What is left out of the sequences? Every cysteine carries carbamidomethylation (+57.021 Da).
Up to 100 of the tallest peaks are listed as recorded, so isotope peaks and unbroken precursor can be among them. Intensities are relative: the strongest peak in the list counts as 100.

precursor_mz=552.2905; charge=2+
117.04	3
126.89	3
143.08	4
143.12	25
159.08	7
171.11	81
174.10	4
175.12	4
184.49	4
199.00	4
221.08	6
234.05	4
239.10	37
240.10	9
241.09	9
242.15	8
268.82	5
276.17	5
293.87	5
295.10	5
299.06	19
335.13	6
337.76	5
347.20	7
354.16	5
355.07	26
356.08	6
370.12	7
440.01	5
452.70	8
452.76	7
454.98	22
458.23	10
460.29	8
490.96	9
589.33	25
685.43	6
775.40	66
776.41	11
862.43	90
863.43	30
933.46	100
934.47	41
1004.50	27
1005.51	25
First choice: VAASGEEIATR
Chance of being right: 99%
Modifications: none | Monoisotopic mass: 1102.5619 Da | Share of listed intensity explained: 72% | Bonds covered: 9 of 10 | Protein match: Alcohol dehydrogenase class-3 (ADH5, P11766) | Protein's organism: Homo sapiens | Neutral mass: 1102.566 Da
Annotation:
| m/z | ion |
|---|---|
| 143.08 | int. AA |
| 143.12 | a2 |
| 159.08 | int. AS |
| 171.11 | b2 |
| 175.12 | y1 |
| 242.15 | b3 |
| 276.17 | y2 |
| 347.20 | y3 |
| 458.23 | y9-H2O++ |
| 460.29 | y4 |
| 589.33 | y5 |
| 775.40 | y7 |
| 776.41 | y7 isotope |
| 862.43 | y8 |
| 863.43 | y8 isotope |
| 933.46 | y9 |
| 934.47 | y9 isotope |
| 1004.50 | y10 |
| 1005.51 | y10 isotope |

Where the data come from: In terms of species, the sample is from Homo sapiens. Fragmentation was done with HCD.